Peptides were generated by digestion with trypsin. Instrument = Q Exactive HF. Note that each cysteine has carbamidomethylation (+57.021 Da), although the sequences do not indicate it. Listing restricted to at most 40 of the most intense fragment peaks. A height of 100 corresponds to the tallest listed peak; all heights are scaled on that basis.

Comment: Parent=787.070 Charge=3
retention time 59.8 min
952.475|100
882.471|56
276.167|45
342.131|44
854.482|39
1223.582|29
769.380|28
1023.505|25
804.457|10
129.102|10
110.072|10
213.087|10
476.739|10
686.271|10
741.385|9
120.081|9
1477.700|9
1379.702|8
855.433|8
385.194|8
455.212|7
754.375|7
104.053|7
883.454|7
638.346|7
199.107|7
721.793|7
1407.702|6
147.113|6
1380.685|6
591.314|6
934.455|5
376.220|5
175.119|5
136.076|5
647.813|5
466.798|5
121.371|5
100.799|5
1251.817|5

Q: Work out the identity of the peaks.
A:
ion	m/z
y1+	175.119
y2+	276.167
y5+	591.314
y6+	754.375
y7+	855.433
y8+	952.475
y8++	476.739
y9+	1023.505
y12+	1380.685
y13+	1477.700
b6+	638.346
b7+	769.380
b7++	385.194
b8+	882.471
b11+	1223.582
b13+	1407.702
y8-H2O+	934.455
a7+	741.385
int. PT	199.107
int. PD	213.087
int. PDE	342.131
int. IPDE	455.212
Imm-M	104.053
Imm-Y	136.076

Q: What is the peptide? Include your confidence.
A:
- GRPVPMMIPDELAPTYSLDTR (90%)